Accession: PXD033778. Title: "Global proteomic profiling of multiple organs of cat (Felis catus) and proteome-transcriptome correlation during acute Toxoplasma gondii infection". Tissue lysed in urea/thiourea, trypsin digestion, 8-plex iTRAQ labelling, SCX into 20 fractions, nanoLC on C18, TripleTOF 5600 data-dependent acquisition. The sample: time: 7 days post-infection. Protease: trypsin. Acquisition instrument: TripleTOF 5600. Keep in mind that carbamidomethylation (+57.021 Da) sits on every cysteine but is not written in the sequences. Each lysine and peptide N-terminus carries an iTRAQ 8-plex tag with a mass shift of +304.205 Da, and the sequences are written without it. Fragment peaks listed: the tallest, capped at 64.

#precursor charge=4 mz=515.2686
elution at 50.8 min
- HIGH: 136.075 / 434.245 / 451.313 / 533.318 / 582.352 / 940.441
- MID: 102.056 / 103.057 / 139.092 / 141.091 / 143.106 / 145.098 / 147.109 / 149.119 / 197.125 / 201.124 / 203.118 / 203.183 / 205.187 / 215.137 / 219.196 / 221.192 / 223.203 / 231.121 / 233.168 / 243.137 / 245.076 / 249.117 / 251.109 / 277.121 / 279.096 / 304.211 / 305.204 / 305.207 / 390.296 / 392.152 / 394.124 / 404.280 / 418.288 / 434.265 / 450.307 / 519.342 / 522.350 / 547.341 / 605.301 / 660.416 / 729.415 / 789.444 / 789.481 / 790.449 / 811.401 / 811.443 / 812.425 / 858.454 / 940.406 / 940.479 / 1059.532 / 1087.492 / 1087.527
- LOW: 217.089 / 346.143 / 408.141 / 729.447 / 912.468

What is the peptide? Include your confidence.
IDYDEFLEFMK
How sure: 0.99

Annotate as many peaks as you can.
136.075 is imm. Y | 305.207 is tag ion | 390.296 is a1 | 418.288 is b1 | 451.313 is y1 | 533.318 is b2 | 582.352 is y2 | 729.415 is y3 | 811.401 is b4 | 858.454 is y4 | 940.441 is b5 | 1087.527 is b6

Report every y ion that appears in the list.
y1, y2, y3 and y4.